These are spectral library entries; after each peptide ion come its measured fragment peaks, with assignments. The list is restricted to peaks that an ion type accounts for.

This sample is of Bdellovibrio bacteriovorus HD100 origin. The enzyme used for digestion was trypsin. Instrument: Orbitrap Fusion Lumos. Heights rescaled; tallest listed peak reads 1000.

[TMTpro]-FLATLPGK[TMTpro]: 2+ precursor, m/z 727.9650
305.214 / 99 (whole tag)
424.287 / 102 (a1)
451.320 / 120 (y1)
452.282 / 333 (b1)
508.340 / 48 (y2)
537.371 / 41 (a2)
565.366 / 225 (b2)
605.393 / 1000 (y3)
608.408 / 28 (a3)
636.403 / 249 (b3)
709.455 / 33 (a4)
718.477 / 139 (y4)
718.957 / 24 (parent-H2O^2)
737.450 / 367 (b4)
819.524 / 113 (y5)
822.539 / 65 (a5)
832.523 / 167 (b5-H2O)
850.533 / 307 (b5)
890.561 / 100 (y6)
1003.645 / 82 (y7)
Certainty: very strong, 99%

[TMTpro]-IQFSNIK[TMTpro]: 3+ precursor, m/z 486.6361
120.081 / 386 (immonium F)
202.083 / 57 (internal SN)
305.214 / 241 (whole tag)
390.302 / 155 (a1)
418.298 / 657 (b1)
451.320 / 1000 (y1)
546.357 / 694 (b2)
564.404 / 184 (y2)
661.416 / 87 (y3-NH3)
665.429 / 57 (a3)
678.445 / 100 (y3)
693.425 / 176 (b3)
748.452 / 60 (y4-NH3)
762.447 / 78 (b4-H2O)
765.473 / 44 (y4)
780.459 / 59 (b4)
866.508 / 40 (a5)
894.498 / 133 (b5)
Certainty: very strong, 99%

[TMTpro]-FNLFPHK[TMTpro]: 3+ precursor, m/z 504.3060
110.071 / 336 (immonium H)
120.080 / 473 (immonium F)
235.118 / 122 (internal PH)
294.692 / 464 (y2^2)
305.214 / 170 (whole tag)
343.219 / 247 (y3^2)
451.319 / 836 (y1)
452.283 / 241 (b1)
566.325 / 1000 (b2)
570.364 / 367 (y2-H2O)
588.378 / 323 (y2)
651.416 / 276 (a3)
679.407 / 664 (b3)
685.430 / 474 (y3)
826.477 / 193 (b4)
Certainty: very strong, 98%

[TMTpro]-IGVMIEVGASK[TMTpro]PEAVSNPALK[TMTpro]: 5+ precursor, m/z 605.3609
227.102 / 110 (internal PE)
243.133 / 82 (internal IE)
298.139 / 208 (internal PEA)
305.214 / 155 (whole tag)
366.749 / 174 (y4^2)
397.206 / 106 (internal PEAV)
418.298 / 82 (b1)
451.319 / 650 (y1)
475.321 / 131 (b2)
502.329 / 213 (internal SK[TMTpro]-H2O)
520.342 / 78 (internal SK[TMTpro])
546.394 / 45 (a3)
564.403 / 643 (y2)
574.388 / 510 (b3)
598.281 / 81 (internal PEAVSN)
635.440 / 165 (y3)
648.398 / 111 (internal GASK[TMTpro])
665.390 / 44 (y10^2)
705.428 / 1000 (b4)
732.493 / 530 (y4)
818.512 / 206 (b5)
846.537 / 43 (y5)
847.510 / 110 (b11^2)
933.570 / 83 (y6)
947.555 / 374 (b6)
Certainty: very strong, 99%

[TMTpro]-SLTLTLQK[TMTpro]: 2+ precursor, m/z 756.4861
305.215 / 460 (whole tag)
392.246 / 603 (b1)
451.320 / 1000 (y1)
505.331 / 387 (b2)
579.379 / 666 (y2)
606.378 / 675 (b3)
692.462 / 605 (y3)
719.463 / 645 (b4)
747.481 / 290 (parent-H2O^2)
793.512 / 646 (y4)
820.510 / 807 (b5)
906.592 / 324 (y5)
915.580 / 323 (b6-H2O)
933.593 / 459 (b6)
1007.643 / 297 (y6)
1061.651 / 448 (b7)
Certainty: very strong, 99%

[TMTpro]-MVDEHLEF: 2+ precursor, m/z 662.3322
110.071 / 422 (immonium H)
215.138 / 33 (internal LE-CO)
223.155 / 14 (internal HL-CO)
243.133 / 32 (internal LE)
249.097 / 47 (internal EH-H2O)
251.149 / 44 (internal HL)
267.108 / 93 (internal EH)
277.118 / 37 (y2-H2O)
305.214 / 22 (whole tag)
362.182 / 29 (internal EHL-H2O)
380.192 / 49 (internal EHL)
382.134 / 16 (internal DEH)
408.260 / 24 (a1)
436.254 / 85 (b1)
449.723 / 40 (b5-H2O^2)
458.728 / 565 (b5^2)
515.270 / 61 (b6^2)
535.322 / 68 (b2)
545.270 / 30 (y4)
579.791 / 61 (b7^2)
650.349 / 398 (b3)
674.312 / 12 (y5)
751.396 / 122 (a4)
779.391 / 1000 (b4)
888.458 / 41 (a5)
916.448 / 65 (b5)
Certainty: very strong, 99%